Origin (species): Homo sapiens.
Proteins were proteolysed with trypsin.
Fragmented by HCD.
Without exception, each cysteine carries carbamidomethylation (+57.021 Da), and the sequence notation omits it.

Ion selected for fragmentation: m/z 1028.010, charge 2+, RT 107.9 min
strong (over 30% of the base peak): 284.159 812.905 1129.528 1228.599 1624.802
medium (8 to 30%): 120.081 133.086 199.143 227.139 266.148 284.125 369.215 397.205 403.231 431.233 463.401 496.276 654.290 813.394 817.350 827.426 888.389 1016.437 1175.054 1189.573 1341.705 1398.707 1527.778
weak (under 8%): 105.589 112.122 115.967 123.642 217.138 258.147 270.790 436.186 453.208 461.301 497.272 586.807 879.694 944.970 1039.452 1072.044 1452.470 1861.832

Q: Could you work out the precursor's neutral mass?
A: Using (m/z − 1.00728) × 2, the mass is 2054.005 Da.

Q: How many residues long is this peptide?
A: 18 residues in total.

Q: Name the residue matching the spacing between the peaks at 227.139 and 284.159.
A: They sit 57.020 apart, and that matches glycine (G) (residue mass 57.021).

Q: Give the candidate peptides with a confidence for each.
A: {"(+42.01)-ALGFPEGLVIQAYFACEK": 0.99}

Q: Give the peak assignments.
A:
1624.802 → y14
284.159 → b3
1129.528 → y9
812.905 → y14²⁺
1228.599 → y10
1398.707 → y12
199.143 → a2
496.276 → internal PEGLV
817.350 → y6
1016.437 → y8
888.389 → y7
227.139 → b2
654.290 → y5
397.205 → internal PEGL
284.125 → internal PEG
431.233 → b4
403.231 → a4
120.081 → immonium F
827.426 → b8
266.148 → b3-H2O
436.186 → y3
258.147 → y2-H2O

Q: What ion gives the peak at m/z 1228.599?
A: m/z 1228.599 is y10: the last 10 residues (VIQAYFACEK), charge 1+.

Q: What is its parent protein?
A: UV excision repair protein RAD23 homolog B (RAD23B, P54727), residues 375 to 392.

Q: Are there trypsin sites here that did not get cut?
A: No missed sites.